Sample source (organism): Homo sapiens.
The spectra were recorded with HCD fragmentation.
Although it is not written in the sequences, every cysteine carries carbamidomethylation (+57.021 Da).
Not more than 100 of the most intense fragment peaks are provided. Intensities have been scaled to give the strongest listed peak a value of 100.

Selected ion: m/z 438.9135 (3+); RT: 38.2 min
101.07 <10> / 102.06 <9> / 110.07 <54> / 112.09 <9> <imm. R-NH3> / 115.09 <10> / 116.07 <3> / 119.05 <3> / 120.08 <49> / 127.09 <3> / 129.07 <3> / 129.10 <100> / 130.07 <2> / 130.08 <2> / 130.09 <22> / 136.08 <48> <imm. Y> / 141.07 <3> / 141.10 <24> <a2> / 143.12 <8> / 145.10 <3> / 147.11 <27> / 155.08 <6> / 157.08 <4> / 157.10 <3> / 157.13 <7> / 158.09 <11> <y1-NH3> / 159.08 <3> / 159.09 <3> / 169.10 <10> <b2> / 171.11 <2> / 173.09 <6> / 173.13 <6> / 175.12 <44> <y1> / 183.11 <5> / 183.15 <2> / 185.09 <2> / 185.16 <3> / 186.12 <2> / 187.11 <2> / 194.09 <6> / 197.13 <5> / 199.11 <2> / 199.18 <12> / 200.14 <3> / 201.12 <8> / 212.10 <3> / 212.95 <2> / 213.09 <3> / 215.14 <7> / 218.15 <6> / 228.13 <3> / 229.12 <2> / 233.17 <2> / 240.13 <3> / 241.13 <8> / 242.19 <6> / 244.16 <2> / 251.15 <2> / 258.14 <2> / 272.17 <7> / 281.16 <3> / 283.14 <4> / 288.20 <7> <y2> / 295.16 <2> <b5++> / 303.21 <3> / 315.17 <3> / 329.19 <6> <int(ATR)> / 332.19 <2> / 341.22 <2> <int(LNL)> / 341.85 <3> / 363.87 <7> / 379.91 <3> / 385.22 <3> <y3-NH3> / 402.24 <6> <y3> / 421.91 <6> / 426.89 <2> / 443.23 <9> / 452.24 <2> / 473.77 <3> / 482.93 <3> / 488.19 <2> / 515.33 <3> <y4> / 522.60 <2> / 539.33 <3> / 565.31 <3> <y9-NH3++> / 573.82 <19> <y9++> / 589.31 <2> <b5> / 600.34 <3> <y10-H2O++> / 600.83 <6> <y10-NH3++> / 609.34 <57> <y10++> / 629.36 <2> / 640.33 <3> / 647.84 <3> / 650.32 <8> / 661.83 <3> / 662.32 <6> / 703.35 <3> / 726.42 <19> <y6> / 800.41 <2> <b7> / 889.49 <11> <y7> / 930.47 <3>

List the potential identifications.
PATRYPNLNLR
Probability correct: 99%
Alternatives: none